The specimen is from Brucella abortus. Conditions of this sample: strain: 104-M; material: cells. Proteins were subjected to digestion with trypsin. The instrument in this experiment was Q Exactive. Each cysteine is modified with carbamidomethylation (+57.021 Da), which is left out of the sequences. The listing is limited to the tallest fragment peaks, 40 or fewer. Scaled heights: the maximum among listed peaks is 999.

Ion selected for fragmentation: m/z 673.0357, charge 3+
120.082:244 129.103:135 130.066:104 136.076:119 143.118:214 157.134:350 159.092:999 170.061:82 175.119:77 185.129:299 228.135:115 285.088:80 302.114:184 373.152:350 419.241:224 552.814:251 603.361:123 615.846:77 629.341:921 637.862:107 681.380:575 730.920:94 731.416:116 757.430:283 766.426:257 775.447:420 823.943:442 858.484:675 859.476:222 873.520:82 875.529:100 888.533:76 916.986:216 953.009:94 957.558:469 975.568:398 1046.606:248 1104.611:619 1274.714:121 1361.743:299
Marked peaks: y1 +R at 175.119, y5 at 629.341, y6 +K at 757.430, y7 +T at 858.484, y8 +V at 957.558, y9 +F at 1104.611, y9++ at 552.814, y11 +GI at 1274.714, y11++ at 637.862, y12 +S at 1361.743, y12++ at 681.380, y13++ +V at 730.920, y14++ +A at 766.426, y15++ +D at 823.943, y16++ +W at 916.986, b2 +LA at 185.129, a2 at 157.134, internal WD at 302.114, internal AWD at 373.152, immonium F at 120.082, immonium W at 159.092, y13++ isotope at 731.416
Rank 1: LAWDAVSGIFVTKPQTQR
Match probability: 0.99
Runners-up: -
Precursor error: +3.0 ppm; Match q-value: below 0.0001; Protein's organism: Brucella abortus; Observed mass: 2016.085 Da